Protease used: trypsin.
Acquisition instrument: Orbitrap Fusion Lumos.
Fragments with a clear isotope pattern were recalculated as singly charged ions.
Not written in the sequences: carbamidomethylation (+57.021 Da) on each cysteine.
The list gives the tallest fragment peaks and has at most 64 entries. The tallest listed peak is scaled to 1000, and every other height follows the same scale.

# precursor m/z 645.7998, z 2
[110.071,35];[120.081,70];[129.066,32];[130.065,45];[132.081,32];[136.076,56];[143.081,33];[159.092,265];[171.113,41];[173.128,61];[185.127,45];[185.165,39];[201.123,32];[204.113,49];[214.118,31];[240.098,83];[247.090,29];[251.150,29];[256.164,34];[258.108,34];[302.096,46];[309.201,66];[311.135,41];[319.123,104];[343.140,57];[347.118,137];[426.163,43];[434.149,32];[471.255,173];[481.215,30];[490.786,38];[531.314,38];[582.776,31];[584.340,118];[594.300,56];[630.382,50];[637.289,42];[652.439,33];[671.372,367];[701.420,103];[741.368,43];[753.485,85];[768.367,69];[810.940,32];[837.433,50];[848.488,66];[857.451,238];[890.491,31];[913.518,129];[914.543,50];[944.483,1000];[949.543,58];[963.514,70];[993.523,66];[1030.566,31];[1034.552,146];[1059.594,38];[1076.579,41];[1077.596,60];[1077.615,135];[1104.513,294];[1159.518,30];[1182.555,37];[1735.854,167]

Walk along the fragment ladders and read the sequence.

The precursor ion at m/z 645.7998 carries charge 2+, so its neutral mass is 1289.585 Da.

Series: y; read from: C-terminus; start: water plus a proton (19.018):
y1 185.127: +166.109 = R(+10.01)
y2 256.164: +71.037 = A
y4 471.255: +215.091 = maybe N + T, or Q + S; order not shown
y5 584.340: +113.085 = L/I
y6 671.372: +87.032 = S
y7 857.451: +186.079 = W
y8 944.483: +87.032 = S
y9 1104.513: +160.030 = C(+57.02)
From the final y ion to the whole peptide (MH+): 186.08 = W

b series, reading in from the N-terminus, initial value a proton (1.007):
b2 347.118: +346.111 = maybe C(+57.02) + W; order not shown
b3 434.149: +87.031 = S

The steps fix WCSWSL<215.091>AR[+10.0083], where a mass stands for residues that they leave open. Leu and Ile weigh the same, so both are written L.

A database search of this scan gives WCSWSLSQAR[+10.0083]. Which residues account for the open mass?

215.091 Da is SQ, whose residues add up to 215.091.
The whole peptide comes to 1289.585 Da, against 1289.585 measured.

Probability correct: 99%
Interpreted peaks:
imm(W) 159.092
SL-28 internal 173.128
y1 185.127
SL internal 201.123
y2 256.164
a2 319.123
b2 347.118
b3 434.149
y4 471.255
y5 584.340
p-17^2 637.289
y6 671.372
y7 857.451
y8 944.483
y9 1104.513